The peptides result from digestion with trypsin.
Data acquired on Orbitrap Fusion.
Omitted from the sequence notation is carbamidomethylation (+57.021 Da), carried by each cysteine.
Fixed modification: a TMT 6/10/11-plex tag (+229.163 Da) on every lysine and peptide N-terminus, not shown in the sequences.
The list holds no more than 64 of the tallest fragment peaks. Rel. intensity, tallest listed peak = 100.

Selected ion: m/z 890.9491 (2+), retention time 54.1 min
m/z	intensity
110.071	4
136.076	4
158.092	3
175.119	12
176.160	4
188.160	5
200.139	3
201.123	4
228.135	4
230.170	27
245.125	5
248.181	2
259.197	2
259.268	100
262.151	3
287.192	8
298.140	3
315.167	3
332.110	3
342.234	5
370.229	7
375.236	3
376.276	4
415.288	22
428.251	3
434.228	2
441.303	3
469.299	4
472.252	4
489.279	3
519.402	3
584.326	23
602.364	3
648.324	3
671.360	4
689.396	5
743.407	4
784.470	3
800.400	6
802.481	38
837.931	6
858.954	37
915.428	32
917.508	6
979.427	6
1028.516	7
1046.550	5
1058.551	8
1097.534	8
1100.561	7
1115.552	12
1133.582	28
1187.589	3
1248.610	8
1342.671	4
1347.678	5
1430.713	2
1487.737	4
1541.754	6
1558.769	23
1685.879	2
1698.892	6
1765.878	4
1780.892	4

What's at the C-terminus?
That is arginine (R).

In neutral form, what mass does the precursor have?
The neutral mass is 1779.884 Da, from (m/z − 1.00728) × 2.

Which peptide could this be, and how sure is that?
GM[Oxidation]VDSEDLSLNISR
Match probability: 99%

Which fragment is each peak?
y1-NH3	158.092
y1	175.119
cleaved tag	230.170
y2-NH3	245.125
a1	259.197
y2	262.151
b1	287.192
int. SLN	315.167
int. DSE	332.110
b2-CH4SO	370.229
y3	375.236
int. LSLN	428.251
b2	434.228
b3-CH4SO	469.299
y4-NH3	472.252
y4	489.279
b4-CH4SO	584.326
y5	602.364
b4	648.324
b5-CH4SO	671.360
y6	689.396
y7-H2O	784.470
b6-CH4SO	800.400
y7	802.481
parent-CH4SO^2	858.954
b7-CH4SO	915.428
y8	917.508
b7	979.427
b8-CH4SO	1028.516
y9	1046.550
y10	1133.582
y11	1248.610
b11-CH4SO	1342.671
y12	1347.678
y13-CH4SO	1430.713
parent	1780.892

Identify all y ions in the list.
y1, y2, y3, y4, y5, y6, y7, y8, y9, y10, y11 and y12.